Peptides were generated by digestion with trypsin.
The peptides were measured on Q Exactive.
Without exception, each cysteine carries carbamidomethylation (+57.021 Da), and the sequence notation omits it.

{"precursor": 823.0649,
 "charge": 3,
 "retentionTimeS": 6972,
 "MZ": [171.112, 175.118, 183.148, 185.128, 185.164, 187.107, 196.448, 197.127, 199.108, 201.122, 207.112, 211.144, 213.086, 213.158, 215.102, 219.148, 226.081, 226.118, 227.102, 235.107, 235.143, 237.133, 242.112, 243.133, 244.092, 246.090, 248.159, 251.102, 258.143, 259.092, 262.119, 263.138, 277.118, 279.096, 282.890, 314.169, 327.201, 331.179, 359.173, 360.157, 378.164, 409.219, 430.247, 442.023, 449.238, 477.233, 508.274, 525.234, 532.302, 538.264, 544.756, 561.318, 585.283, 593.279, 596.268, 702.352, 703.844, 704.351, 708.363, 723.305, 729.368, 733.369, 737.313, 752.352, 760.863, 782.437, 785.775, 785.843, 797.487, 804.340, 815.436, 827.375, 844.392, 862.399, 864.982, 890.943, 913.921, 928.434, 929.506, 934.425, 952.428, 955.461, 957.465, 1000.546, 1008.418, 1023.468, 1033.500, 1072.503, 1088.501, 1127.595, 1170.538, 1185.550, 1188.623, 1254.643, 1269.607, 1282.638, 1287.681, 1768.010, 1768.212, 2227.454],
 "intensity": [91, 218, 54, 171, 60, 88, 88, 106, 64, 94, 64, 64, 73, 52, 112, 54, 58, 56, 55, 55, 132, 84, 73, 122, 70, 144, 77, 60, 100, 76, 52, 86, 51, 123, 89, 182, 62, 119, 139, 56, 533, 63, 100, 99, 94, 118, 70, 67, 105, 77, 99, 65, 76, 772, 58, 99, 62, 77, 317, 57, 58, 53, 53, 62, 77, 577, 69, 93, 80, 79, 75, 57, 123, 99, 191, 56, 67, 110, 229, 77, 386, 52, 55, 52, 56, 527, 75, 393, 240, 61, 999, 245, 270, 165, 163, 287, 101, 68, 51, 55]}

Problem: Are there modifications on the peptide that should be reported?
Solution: Nope.

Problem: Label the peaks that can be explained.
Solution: 175.118 = y_1 +R, 561.318 = y_4 +LCL, 733.369 = y_6 +GD, 862.399 = y_7 +E, 1088.501 = y_9 +PE, 544.756 = y_9^2+, 1185.550 = y_10 +P, 593.279 = y_10^2+, 729.368 = b_6, 844.392 = b_7 +D, 957.465 = b_8 +L, 1072.503 = b_9 +D, 585.283 = b_10^2+ +P, 1282.638 = b_11 +L, 827.375 = b_7-17, 219.148 = a_2, 1254.643 = a_11

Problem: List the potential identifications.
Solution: FVNRPDDLDPLPPEEGDLCLR
Reliability: 0.99

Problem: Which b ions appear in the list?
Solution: b6, b7, b8, b9, b10 and b11.

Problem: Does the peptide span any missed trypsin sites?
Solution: No missed sites.

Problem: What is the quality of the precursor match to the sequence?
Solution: Error -4.9 ppm vs. calculated m/z 823.0689.

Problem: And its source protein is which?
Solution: Probable E3 ubiquitin-protein ligase ARI5 (si:ch211-212k18.15, A0A671V2J0), residues 43 to 63.